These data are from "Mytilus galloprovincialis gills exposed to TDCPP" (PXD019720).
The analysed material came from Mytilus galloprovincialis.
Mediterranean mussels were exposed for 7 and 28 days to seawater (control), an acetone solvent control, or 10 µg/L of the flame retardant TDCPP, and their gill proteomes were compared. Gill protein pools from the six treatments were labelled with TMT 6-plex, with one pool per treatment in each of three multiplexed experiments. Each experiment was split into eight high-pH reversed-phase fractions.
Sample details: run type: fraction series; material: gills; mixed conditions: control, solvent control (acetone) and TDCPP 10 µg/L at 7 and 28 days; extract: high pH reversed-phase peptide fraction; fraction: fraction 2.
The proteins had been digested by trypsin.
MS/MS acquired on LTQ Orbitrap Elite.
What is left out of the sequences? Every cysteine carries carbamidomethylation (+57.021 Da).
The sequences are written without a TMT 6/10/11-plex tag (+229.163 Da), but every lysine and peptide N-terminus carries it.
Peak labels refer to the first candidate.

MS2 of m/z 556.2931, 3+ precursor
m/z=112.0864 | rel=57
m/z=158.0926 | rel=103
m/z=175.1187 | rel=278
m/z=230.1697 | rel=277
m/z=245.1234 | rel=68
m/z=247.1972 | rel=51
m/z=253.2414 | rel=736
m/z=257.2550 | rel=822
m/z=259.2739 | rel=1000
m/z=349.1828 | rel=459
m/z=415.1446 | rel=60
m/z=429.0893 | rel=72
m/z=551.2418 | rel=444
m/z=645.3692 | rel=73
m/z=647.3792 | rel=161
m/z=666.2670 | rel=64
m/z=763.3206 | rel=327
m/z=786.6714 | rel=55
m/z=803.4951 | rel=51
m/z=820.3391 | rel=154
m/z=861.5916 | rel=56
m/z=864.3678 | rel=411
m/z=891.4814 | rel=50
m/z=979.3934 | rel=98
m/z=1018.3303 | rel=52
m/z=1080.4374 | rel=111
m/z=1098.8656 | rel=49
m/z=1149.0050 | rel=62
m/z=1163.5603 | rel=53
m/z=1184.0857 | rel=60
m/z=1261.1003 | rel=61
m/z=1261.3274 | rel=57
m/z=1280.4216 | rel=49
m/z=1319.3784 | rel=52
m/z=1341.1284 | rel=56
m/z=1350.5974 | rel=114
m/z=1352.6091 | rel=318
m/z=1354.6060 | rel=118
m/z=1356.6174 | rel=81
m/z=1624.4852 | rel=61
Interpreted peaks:
y_1 175.1187
y_3 349.1828
y_5 551.2418
y_6 666.2670
y_7 763.3206
y_8 864.3678
y_9 979.3934
y_10 1080.4374
b_3 803.4951
y_1-17 158.0926
y_2-17 245.1234
int. PDSD 415.1446
imm(R-17) 112.0864
intact tag 230.1697
Leading candidate: KTDTPDSDSSR
Match confidence: almost certain, 99%
Theoretical neutral mass: 1665.8575 Da | Error: -0.0 ppm | Matched intensity: 39% | Cleavages seen: 8 of 10 | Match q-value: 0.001 | Source protein: 3'(2'),5'-bisphosphate nucleotidase 1 (MGAL_10B044150, A0A8B6HIA5) | Species: Mytilus galloprovincialis | Observed mass: 1665.857 Da | Residues the ladder does not order: S7-D8